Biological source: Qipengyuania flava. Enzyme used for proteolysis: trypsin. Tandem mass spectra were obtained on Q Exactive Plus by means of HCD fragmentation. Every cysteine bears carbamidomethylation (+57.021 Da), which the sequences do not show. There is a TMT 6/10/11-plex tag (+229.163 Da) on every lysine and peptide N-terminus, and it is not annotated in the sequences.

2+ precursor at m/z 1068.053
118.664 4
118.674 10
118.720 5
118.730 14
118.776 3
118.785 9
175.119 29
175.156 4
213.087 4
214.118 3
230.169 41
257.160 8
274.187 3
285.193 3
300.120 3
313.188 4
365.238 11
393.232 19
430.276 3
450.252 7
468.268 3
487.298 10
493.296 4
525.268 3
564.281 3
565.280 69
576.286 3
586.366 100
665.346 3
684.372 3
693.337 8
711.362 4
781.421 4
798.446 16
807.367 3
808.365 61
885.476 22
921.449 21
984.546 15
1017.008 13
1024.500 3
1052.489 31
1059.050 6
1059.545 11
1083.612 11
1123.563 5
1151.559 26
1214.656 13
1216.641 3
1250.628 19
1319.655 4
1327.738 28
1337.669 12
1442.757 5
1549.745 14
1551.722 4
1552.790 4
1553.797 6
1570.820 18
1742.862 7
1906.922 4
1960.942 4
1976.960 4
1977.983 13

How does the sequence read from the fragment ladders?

The precursor at m/z 1068.053, charge 2+, has a neutral mass of 2134.091 Da.

y ladder as read from the C-terminus, with water plus a proton (19.018) as the base:
y1 175.119: +156.101 = R
y2 274.187: +99.068 = V
y(n) 430.276: +156.089 = a gap, perhaps R, or G + V
y(n) 487.298: +57.022 = G
y(n) 586.366: +99.068 = V
y(n) 798.446: +212.080 = a gap, perhaps D + P
y(n) 885.476: +87.030 = S
y(n) 984.546: +99.070 = V
y(n) 1083.612: +99.066 = V
y(n) 1214.656: +131.044 = M
y(n) 1327.738: +113.082 = L/I
y(n) 1442.757: +115.019 = D
y(n) 1570.820: +128.063 = Q
y(n) 1742.862: +172.042 = a gap, perhaps D + G
Gap between the last y ion and the whole peptide (MH+): 392.24 = Y with the terminal +229.16

In the b series, reading runs from the N-terminus and begins at a proton (1.007):
b1 393.232: +392.225 = Y with the terminal +229.16
b2 450.252: +57.020 = G
b3 565.280: +115.028 = D
b4 693.337: +128.057 = Q
b5 808.365: +115.028 = D
b6 921.449: +113.084 = L/I
b7 1052.489: +131.040 = M
b8 1151.559: +99.070 = V
b9 1250.628: +99.069 = V
b10 1337.669: +87.041 = S
b12 1549.745: +212.076 = a gap, perhaps D + P

Reading, N- to C-terminus: YGDQDLMVVS[212.076]VG[156.089]VR (unresolved stretches are given as masses). L stands for leucine or isoleucine, which have the same mass.

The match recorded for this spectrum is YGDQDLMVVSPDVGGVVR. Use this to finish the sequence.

The gap of 212.076 is PD, calculated 212.080.
The gap of 156.089 is GV, calculated 156.090.
Its calculated mass is 2134.093 Da, and the precursor gives 2134.091.

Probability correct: 0.99
Fragment matches: y1 +R 175.119, y2 +V 274.187, y4 +GV 430.276, y5 +G 487.298, y6 +V 586.366, y8 +PD 798.446, y9 +S 885.476, y10 +V 984.546, y11 +V 1083.612, y12 +M 1214.656, y13 +L 1327.738, y14 +D 1442.757, y15 +Q 1570.820, y17 +GD 1742.862, b1 +Y 393.232, b2 +G 450.252, b3 +D 565.280, b4 +Q 693.337, b5 +D 808.365, b6 +L 921.449, b7 +M 1052.489, b8 +V 1151.559, b9 +V 1250.628, b10 +S 1337.669, b12 +PD 1549.745, y2-NH3 257.160, y7-NH3 684.372, y8-NH3 781.421, y15-NH3 1553.797, b10-H2O 1319.655, a1 365.238, a4 665.346, a7 1024.500, a8 1123.563, precursor-H2O 2+ 1059.050, precursor-NH3 2+ 1059.545, internal PD 213.087, internal VGG 214.118, internal SPD 300.120, internal VGGV 313.188, internal PDVGGV 525.268, cleaved tag 230.169